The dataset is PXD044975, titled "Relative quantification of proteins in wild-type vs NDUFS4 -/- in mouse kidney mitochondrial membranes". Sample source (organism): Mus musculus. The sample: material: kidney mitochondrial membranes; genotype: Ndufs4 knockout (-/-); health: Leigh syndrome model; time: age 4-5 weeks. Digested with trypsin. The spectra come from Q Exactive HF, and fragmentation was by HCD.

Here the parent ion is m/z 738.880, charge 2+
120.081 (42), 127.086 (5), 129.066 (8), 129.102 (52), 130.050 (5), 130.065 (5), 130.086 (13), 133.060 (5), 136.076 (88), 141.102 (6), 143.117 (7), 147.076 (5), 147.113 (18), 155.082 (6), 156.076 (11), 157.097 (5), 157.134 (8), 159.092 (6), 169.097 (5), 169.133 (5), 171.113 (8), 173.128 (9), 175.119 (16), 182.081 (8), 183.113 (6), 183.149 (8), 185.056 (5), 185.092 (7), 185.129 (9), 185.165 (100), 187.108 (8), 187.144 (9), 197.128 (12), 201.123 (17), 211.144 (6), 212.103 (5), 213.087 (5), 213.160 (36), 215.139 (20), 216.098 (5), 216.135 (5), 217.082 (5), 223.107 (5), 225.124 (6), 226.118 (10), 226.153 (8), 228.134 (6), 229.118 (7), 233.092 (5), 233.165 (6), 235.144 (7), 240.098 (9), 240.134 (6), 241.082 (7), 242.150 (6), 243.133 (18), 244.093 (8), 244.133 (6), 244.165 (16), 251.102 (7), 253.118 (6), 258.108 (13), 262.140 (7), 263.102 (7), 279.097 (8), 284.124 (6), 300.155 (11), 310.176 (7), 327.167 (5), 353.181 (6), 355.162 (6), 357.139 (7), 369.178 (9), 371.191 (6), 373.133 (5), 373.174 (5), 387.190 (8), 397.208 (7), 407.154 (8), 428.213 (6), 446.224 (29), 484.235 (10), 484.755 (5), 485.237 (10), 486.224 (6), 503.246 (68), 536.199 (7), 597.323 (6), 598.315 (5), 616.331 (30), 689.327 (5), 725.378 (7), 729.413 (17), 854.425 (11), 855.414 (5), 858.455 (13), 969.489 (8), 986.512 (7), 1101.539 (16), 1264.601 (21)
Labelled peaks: 147.113 -> y1, 262.140 -> y2, 446.224 -> y4, 503.246 -> y5, 616.331 -> y6, 729.413 -> y7, 858.455 -> y8, 986.512 -> y9, 1101.539 -> y10, 1264.601 -> y11, 213.160 -> b2, 129.102 -> y1-18, 130.086 -> y1-17, 428.213 -> y4-18, 485.237 -> y5-18, 486.224 -> y5-17, 598.315 -> y6-18, 300.155 -> y6-17^2, 969.489 -> y9-17, 484.755 -> y9-18^2, 185.165 -> a2, 127.086 -> internal-GP-28, 143.117 -> internal-LG-28, 155.082 -> internal-GP, 157.097 -> internal-PS-28, 171.113 -> internal-LG, 185.092 -> internal-PS, 215.139 -> internal-EL-28, 216.098 -> internal-DQ-28, 225.124 -> internal-EL-18, 240.098 -> internal-QE-18, 243.133 -> internal-EL, 244.093 -> internal-DQ, 251.102 -> internal-YD-28, 258.108 -> internal-QE, 279.097 -> internal-YD, 353.181 -> internal-QEL-18, 357.139 -> internal-GPSD, 371.191 -> internal-QEL, 373.133 -> internal-DQE, 407.154 -> internal-YDQ, 536.199 -> internal-YDQE, 136.076 -> Y immonium
Top candidate: LVYDQELLGPSDK, 0.99
Modified residues: none | Molecular formula: C66H105N15O23 | Monoisotopic mass: 1475.7508 Da | Intensity explained: 62% | Bonds covered: 10 of 12 | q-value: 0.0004 | Protein match: MICOS complex subunit MIC13 (Micos13, Q8R404) | Location: 24-36 | Measured neutral mass: 1475.745 Da